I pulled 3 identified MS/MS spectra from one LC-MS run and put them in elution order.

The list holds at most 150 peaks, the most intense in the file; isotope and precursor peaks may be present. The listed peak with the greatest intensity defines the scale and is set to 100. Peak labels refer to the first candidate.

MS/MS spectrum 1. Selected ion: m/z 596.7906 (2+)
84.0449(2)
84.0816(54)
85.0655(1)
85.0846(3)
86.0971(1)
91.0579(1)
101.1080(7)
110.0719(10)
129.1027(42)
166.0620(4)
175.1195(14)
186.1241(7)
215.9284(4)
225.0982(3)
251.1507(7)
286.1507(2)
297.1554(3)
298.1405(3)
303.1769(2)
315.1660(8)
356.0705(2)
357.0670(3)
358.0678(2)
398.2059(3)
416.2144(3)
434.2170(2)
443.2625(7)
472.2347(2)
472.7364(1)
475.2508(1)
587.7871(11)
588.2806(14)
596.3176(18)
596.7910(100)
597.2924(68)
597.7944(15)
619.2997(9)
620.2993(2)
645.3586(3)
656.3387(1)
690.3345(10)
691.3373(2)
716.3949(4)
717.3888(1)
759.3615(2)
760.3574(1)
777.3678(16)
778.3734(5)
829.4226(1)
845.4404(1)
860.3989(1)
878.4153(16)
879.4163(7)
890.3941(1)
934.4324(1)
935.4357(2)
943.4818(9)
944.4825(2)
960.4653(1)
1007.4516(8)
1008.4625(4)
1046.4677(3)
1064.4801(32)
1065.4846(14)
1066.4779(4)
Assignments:
m/z 84.0449: Imm-E-H2O
m/z 84.0816: Imm-K-NH3
m/z 85.0846: Imm-K-NH3 iso1
m/z 101.1080: a1
m/z 175.1195: y1
m/z 186.1241: b2
m/z 286.1507: y2-NH3
m/z 297.1554: b3-H2O
m/z 298.1405: b3-NH3
m/z 303.1769: y2
m/z 315.1660: b3
m/z 398.2059: b4-H2O
m/z 416.2144: b4
m/z 434.2170: y3
m/z 587.7871: precursor-H2O 2+
m/z 588.2806: precursor-NH3 2+
m/z 596.7910: precursor 2+
m/z 597.2924: precursor 2+ iso1
m/z 597.7944: precursor 2+ iso2
m/z 619.2997: y5
m/z 620.2993: y5 iso1
m/z 690.3345: y6
m/z 691.3373: y6 iso1
m/z 759.3615: b8
m/z 777.3678: y7
m/z 778.3734: y7 iso1
m/z 860.3989: y8-H2O
m/z 878.4153: y8
m/z 879.4163: y8 iso1
m/z 890.3941: b9
m/z 1007.4516: y9
m/z 1008.4625: y9 iso1
m/z 1046.4677: y10-H2O
m/z 1064.4801: y10
m/z 1065.4846: y10 iso1
Likeliest peptide: KGETSAANMQR (confident)
Probable second peptide in the scan: RKQNETADEATTPQAK (3+), giving y4 443.2625, y6 645.3586, y7 716.3949, y8 845.4404, y9 960.4653

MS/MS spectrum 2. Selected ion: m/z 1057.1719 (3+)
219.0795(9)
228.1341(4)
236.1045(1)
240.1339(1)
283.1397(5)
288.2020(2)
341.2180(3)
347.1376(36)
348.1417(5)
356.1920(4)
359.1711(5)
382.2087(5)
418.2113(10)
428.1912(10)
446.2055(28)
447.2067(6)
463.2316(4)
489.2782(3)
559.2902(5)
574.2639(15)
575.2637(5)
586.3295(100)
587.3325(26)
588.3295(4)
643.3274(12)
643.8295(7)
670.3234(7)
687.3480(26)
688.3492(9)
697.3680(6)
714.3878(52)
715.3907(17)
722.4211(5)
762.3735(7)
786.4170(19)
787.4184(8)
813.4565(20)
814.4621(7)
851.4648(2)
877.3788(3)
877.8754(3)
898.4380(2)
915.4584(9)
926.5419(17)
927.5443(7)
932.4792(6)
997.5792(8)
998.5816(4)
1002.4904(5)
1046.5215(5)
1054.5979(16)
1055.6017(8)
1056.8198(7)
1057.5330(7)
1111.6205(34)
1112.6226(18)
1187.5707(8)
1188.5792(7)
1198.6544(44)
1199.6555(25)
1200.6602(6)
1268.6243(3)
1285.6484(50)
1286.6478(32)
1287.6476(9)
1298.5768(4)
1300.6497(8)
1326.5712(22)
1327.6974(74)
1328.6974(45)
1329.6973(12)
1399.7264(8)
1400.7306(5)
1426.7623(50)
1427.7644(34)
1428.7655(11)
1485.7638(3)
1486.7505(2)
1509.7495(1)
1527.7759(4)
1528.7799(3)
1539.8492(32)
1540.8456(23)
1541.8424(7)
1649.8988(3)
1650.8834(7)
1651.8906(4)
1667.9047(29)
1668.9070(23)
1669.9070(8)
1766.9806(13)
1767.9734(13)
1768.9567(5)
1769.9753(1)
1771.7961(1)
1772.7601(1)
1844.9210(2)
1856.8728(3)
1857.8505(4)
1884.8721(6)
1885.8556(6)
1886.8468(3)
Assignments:
m/z 643.3274: y16 2+
m/z 643.8295: y16 2+ iso1
m/z 762.3735: y10
m/z 877.3788: b15-H2O 2+
m/z 877.8754: b15-H2O 2+ iso1
m/z 915.4584: y12-NH3
m/z 932.4792: y12
m/z 1046.5215: y13
m/z 1268.6243: y16-NH3
m/z 1285.6484: y16
m/z 1286.6478: y16 iso1
m/z 1287.6476: y16 iso2
m/z 1298.5768: a11
m/z 1326.5712: b11
m/z 1485.7638: y18
Likeliest peptide: QNREQESGFSYPNFSIPAANGLSSGVGGGGGK (probable)

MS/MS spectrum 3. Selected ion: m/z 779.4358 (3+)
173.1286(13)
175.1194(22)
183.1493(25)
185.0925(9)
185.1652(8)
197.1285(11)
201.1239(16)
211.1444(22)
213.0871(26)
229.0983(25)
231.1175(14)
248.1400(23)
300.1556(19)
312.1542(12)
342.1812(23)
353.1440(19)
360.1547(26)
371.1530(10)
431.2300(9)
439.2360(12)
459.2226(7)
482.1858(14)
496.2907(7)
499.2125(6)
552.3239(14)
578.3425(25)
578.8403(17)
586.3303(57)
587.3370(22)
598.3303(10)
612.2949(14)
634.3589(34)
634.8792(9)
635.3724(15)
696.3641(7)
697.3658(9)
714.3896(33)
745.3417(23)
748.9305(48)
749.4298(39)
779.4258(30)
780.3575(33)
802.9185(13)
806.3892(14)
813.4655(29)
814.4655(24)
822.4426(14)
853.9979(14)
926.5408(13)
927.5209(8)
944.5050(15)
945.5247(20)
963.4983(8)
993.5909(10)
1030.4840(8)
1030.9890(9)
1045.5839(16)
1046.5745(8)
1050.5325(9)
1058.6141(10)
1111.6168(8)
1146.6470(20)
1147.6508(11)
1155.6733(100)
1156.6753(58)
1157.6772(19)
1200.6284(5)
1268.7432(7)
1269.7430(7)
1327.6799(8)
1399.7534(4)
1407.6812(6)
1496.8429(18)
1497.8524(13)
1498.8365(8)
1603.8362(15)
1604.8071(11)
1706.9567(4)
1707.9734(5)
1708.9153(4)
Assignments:
m/z 175.1194: y1
m/z 300.1556: LAD internal
m/z 342.1812: LPM internal
m/z 371.1530: b4-NH3
m/z 439.2360: PLPM internal
m/z 499.2125: b5-H2O
m/z 578.3425: y10 2+
m/z 578.8403: y10 2+ iso1
m/z 612.2949: b6-H2O
m/z 634.8792: y11 2+
m/z 748.9305: y13 2+
m/z 749.4298: y13 2+ iso1
m/z 779.4258: precursor 3+
m/z 822.4426: b8-H2O
m/z 853.9979: y15 2+
m/z 927.5209: y8-H2O
m/z 945.5247: y8
m/z 1050.5325: b10-H2O
m/z 1058.6141: y9
m/z 1155.6733: y10
m/z 1156.6753: y10 iso1
m/z 1157.6772: y10 iso2
m/z 1268.7432: y11
m/z 1269.7430: y11 iso1
m/z 1496.8429: y13
m/z 1497.8524: y13 iso1
m/z 1706.9567: y15
m/z 1707.9734: y15 iso1
Likeliest peptide: QSATEIPLPMLPLADTEKLIR (probable)

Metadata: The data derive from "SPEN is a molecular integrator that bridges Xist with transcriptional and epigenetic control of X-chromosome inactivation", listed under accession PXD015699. Source organism: Mus musculus. Recorded for this sample: material: nuclear extract; extract: GFP-trap immunoprecipitate. Proteins were proteolysed with trypsin. Which instrument and fragmentation? Q Exactive HF-X and HCD.